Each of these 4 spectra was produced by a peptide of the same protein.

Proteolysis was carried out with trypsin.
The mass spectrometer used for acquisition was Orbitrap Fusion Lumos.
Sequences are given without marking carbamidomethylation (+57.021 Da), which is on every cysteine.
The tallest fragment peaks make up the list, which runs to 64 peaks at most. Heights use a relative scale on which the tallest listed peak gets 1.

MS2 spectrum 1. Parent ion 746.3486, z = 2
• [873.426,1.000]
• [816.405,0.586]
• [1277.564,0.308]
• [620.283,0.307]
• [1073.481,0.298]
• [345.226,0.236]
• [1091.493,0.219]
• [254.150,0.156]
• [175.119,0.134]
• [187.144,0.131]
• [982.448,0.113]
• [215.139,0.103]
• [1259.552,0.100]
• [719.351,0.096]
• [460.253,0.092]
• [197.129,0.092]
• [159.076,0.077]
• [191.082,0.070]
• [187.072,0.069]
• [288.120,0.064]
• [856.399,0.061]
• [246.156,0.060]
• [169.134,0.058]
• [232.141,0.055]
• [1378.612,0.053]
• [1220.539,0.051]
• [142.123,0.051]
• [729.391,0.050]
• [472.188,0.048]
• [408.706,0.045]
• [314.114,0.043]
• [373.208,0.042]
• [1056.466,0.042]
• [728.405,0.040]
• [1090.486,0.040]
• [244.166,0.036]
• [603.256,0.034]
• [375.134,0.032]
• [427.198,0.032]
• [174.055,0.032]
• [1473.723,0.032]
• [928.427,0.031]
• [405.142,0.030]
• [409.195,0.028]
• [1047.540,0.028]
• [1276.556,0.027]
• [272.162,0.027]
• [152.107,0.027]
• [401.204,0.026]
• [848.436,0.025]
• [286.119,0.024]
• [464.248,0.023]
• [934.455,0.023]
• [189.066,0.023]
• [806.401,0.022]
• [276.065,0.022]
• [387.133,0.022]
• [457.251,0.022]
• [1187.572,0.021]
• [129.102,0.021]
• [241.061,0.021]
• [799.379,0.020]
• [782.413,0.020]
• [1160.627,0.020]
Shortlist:
1) LTGEW(+31.99)GPVCDVAR, highly likely
Peaks accounted for:
* 159.076 = internal TG
* 175.119 = y1
* 187.072 = internal GE
* 187.144 = a2
* 197.129 = b2-H2O
* 215.139 = b2
* 244.166 = a3
* 246.156 = y2
* 254.150 = b3-H2O
* 272.162 = b3
* 276.065 = internal CD
* 288.120 = internal TGE
* 345.226 = y3
* 373.208 = a4
* 375.134 = internal VCD
* 387.133 = internal GEW(+31.99)-H2O
* 401.204 = b4
* 405.142 = internal GEW(+31.99)
* 408.706 = y7++
* 460.253 = y4
* 472.188 = internal PVCD
* 603.256 = y5-NH3
* 620.283 = y5
* 719.351 = y6
* 799.379 = y7-NH3
* 816.405 = y7
* 856.399 = y8-NH3
* 873.426 = y8
* 1073.481 = y9-H2O
* 1091.493 = y9
* 1220.539 = y10
* 1259.552 = y11-H2O
* 1277.564 = y11
* 1378.612 = y12

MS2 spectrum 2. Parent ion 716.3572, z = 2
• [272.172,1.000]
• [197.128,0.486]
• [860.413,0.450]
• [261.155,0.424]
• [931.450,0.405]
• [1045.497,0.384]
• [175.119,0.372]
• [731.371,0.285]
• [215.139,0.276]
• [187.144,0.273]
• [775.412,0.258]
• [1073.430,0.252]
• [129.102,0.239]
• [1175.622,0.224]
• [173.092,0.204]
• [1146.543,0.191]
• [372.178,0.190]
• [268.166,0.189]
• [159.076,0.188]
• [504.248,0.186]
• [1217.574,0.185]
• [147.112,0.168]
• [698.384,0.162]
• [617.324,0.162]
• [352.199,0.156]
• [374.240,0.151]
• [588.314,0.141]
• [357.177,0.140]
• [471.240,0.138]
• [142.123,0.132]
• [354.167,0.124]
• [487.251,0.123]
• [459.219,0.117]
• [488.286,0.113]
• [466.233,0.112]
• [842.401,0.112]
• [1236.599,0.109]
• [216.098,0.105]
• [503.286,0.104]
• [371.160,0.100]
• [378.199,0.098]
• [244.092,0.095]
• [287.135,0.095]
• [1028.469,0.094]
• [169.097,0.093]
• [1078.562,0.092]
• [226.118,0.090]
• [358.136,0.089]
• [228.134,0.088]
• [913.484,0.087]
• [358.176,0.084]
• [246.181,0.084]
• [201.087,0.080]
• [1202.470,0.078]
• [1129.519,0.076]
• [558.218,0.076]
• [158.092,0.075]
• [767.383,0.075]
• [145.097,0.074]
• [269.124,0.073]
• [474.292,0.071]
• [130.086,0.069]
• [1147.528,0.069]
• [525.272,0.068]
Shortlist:
1) LTATNAENNELNK, almost certain
Peaks accounted for:
* 129.102 = y1-H2O
* 130.086 = y1-NH3
* 145.097 = internal TA-CO
* 147.112 = y1
* 173.092 = internal TA
* 187.144 = a2
* 197.128 = b2-H2O
* 201.087 = internal AE
* 215.139 = b2
* 216.098 = internal TN
* 228.134 = internal LN
* 244.092 = internal EN
* 261.155 = y2
* 268.166 = b3-H2O
* 269.124 = internal ATN-H2O
* 287.135 = internal ATN
* 357.177 = y6-H2O++
* 358.136 = internal ENN
* 358.176 = internal ATNA
* 374.240 = y3
* 466.233 = y8++
* 503.286 = y4
* 617.324 = y5
* 731.371 = y6
* 842.401 = y7-H2O
* 860.413 = y7
* 931.450 = y8
* 1028.469 = y9-NH3
* 1045.497 = y9
* 1129.519 = y10-NH3
* 1146.543 = y10
* 1217.574 = y11

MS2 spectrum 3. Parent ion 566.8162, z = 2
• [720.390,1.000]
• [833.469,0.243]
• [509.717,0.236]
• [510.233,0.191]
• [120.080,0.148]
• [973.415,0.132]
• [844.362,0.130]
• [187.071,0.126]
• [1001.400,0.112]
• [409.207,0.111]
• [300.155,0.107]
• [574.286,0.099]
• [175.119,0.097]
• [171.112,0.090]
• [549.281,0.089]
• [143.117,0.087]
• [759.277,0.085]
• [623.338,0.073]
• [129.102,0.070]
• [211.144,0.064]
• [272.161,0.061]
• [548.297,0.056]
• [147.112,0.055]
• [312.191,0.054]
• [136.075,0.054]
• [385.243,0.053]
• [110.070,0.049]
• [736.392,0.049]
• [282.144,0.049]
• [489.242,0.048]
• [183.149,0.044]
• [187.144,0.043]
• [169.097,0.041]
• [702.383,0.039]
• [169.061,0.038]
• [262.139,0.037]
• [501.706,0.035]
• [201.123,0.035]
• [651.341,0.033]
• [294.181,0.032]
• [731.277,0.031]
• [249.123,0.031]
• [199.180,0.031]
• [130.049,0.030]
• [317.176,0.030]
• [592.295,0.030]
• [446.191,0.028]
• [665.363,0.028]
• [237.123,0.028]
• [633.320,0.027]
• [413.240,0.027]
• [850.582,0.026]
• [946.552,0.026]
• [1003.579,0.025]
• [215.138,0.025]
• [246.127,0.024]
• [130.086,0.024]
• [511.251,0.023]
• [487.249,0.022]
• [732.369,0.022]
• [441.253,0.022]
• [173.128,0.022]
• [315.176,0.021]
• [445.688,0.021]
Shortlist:
1) Q(+0.98)GLLPLTFDK, almost certain
Peaks accounted for:
* 120.080 = immonium F
* 129.102 = y1-H2O
* 130.086 = y1-NH3
* 143.117 = internal GL-CO
* 147.112 = y1
* 169.061 = b2-H2O
* 171.112 = internal GL
* 183.149 = internal LP-CO
* 187.071 = b2
* 187.144 = internal LT-CO
* 211.144 = internal LP
* 215.138 = internal LT
* 249.123 = internal TF
* 262.139 = y2
* 272.161 = a3
* 282.144 = b3-H2O
* 294.181 = internal PLT-H2O
* 300.155 = b3
* 312.191 = internal PLT
* 385.243 = a4
* 409.207 = y3
* 413.240 = b4
* 574.286 = internal PLTFD
* 623.338 = y5
* 702.383 = y6-H2O
* 720.390 = y6
* 833.469 = y7
* 946.552 = y8
* 1003.579 = y9

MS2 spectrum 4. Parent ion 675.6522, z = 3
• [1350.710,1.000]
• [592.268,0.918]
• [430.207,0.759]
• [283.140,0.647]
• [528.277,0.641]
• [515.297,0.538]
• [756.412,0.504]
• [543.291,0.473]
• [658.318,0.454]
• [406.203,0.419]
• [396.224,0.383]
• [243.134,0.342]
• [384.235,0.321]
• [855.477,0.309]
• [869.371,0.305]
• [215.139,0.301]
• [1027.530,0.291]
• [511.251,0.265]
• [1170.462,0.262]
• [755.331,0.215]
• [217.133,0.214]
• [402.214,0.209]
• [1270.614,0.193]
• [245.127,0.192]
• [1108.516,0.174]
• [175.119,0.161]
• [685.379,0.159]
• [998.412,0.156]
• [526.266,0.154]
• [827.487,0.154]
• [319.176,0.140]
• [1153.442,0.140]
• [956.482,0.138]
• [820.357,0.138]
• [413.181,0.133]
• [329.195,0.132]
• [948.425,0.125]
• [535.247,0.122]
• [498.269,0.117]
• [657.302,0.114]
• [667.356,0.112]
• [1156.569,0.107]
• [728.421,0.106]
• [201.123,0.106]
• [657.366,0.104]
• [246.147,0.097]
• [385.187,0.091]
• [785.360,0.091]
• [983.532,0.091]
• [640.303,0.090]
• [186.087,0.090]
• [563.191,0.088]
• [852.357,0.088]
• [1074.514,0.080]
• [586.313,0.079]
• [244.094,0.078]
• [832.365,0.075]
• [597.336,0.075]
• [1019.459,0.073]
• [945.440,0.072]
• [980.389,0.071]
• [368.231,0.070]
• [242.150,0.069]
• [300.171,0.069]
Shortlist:
1) AGVRW(+15.99)VAVGDENYGEGSSR, highly likely
Peaks accounted for:
* 175.119 = y1
* 244.094 = internal GEG
* 245.127 = y2-NH3
* 384.235 = b4
* 406.203 = y4
* 535.247 = y5
* 586.313 = b5
* 592.268 = y6
* 685.379 = b6
* 728.421 = a7
* 755.331 = y7
* 756.412 = b7
* 827.487 = a8
* 855.477 = b8
* 869.371 = y8
* 998.412 = y9
* 1027.530 = b10
* 1153.442 = y11-NH3
* 1156.569 = b11
* 1170.462 = y11
* 1270.614 = b12

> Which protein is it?
aconitate hydratase (g.37025, A0A1B6G2I2, Cuerna arida).

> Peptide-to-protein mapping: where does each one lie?
LTATNAENNELNK (392-404), LTGEWGPVCDVAR (409-421), AGVRWVAVGDENYGEGSSR (426-444), QGLLPLTFDK (475-484).

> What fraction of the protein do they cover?
Residue count: 55 covered of 554 total (10%).